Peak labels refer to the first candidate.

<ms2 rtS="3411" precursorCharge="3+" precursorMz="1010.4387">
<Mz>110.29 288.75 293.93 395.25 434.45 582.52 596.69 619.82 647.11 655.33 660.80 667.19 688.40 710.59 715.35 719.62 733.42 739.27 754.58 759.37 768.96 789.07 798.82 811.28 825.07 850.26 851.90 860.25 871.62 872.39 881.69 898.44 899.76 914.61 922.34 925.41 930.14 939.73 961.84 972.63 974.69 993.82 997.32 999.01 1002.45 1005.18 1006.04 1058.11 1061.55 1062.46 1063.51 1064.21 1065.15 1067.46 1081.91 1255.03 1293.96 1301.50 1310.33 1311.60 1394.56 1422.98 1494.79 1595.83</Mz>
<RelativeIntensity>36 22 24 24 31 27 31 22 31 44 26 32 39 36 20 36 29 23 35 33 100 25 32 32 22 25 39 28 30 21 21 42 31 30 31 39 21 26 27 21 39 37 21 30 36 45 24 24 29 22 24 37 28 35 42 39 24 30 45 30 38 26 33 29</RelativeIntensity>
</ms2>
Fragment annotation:
- y5+, 582.52
- y8+ +C(cam)GV, 898.44
- y9+ +Y, 1061.55
- y13+, 1494.79
- y18+++, 688.40
- b3+ +(carb)-TIH, 395.25
- b7+, 871.62
- b25+++, 961.84
- a6+, 715.35
- y13-NH3++ or y13-H2O++, 739.27
- H immonium, 110.29
- y9+ 13C, 1062.46
Sequence: (carb)-TIHQYGQPDHSEVTTC(cam)AYC(cam)GVGC(cam)AFK
Probability correct: 35%
Competing matches: none

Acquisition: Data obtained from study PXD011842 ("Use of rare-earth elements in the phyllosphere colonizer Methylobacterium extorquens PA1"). The specimen is from Methylorubrum extorquens PA1. Sample details: strain: PA1; material: bacterial cells. Proteins were cut into peptides with trypsin. Data were collected with HCD fragmentation on Orbitrap Fusion. The fragment scans are low resolution (about ±0.5 m/z).